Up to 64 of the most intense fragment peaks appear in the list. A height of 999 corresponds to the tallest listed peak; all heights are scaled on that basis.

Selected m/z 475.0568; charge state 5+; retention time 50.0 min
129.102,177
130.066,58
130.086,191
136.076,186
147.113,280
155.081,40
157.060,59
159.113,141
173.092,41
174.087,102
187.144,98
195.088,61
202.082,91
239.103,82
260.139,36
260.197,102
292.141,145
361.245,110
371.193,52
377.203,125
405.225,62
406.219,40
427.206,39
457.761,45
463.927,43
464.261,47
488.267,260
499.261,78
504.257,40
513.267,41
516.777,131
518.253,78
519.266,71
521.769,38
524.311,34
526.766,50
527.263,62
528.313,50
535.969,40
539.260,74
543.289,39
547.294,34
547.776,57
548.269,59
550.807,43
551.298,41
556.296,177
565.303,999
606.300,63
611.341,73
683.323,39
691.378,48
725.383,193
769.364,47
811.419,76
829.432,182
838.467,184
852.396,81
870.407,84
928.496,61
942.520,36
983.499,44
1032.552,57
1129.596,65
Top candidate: NSVGRWKEATIPGHLNSYTIK - confident
Modifications: none | Molecular formula: C106H167N31O31 | Theoretical neutral mass: 2370.2444 Da | Mass error: +1.3 ppm | Share of listed intensity explained: 61% | Backbone bonds with an ion: 11 of 20 | Taxon: Homo sapiens | Measured neutral mass: 2370.248 Da | Order taken from the database: N1-S2, V3-I11
Fragment assignments:
129.102,177 (y1-H2O+)
130.066,58 (unassigned)
130.086,191 (y1-NH3+)
136.076,186 (Imm-Y)
147.113,280 (y1+)
155.081,40 (int. PG)
157.060,59 (unassigned)
159.113,141 (unassigned)
173.092,41 (int. AT)
174.087,102 (a2+)
187.144,98 (unassigned)
195.088,61 (int. GH)
202.082,91 (b2+)
239.103,82 (unassigned)
260.139,36 (unassigned)
260.197,102 (y2+)
292.141,145 (int. PGH)
361.245,110 (y3+)
371.193,52 (unassigned)
377.203,125 (unassigned)
405.225,62 (int. IPGH)
406.219,40 (b7-NH3++)
427.206,39 (unassigned)
457.761,45 (unassigned)
463.927,43 (unassigned)
464.261,47 (unassigned)
488.267,260 (y8++)
499.261,78 (unassigned)
504.257,40 (unassigned)
513.267,41 (unassigned)
516.777,131 (y9++)
518.253,78 (unassigned)
519.266,71 (int. PGHLN)
521.769,38 (unassigned)
524.311,34 (y4+)
526.766,50 (unassigned)
527.263,62 (unassigned)
528.313,50 (unassigned)
535.969,40 (unassigned)
539.260,74 (unassigned)
543.289,39 (unassigned)
547.294,34 (unassigned)
547.776,57 (unassigned)
548.269,59 (unassigned)
550.807,43 (unassigned)
551.298,41 (unassigned)
556.296,177 (unassigned)
565.303,999 (y10++)
606.300,63 (int. PGHLNS)
611.341,73 (y5+)
683.323,39 (b6-NH3+)
691.378,48 (unassigned)
725.383,193 (y6+)
769.364,47 (unassigned)
811.419,76 (b7-NH3+)
829.432,182 (unassigned)
838.467,184 (y7+)
852.396,81 (unassigned)
870.407,84 (unassigned)
928.496,61 (unassigned)
942.520,36 (unassigned)
983.499,44 (unassigned)
1032.552,57 (y9+)
1129.596,65 (unassigned)

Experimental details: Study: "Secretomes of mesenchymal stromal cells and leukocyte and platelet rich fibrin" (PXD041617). Organism(s): Homo sapiens. Experimental condition: material: L-PRF conditioned medium; extract: conditioned medium, 3 kDa ultrafiltration. Enzyme used for proteolysis: trypsin. The peptide ions were fragmented by HCD; the mass spectrometer was LTQ Orbitrap Elite.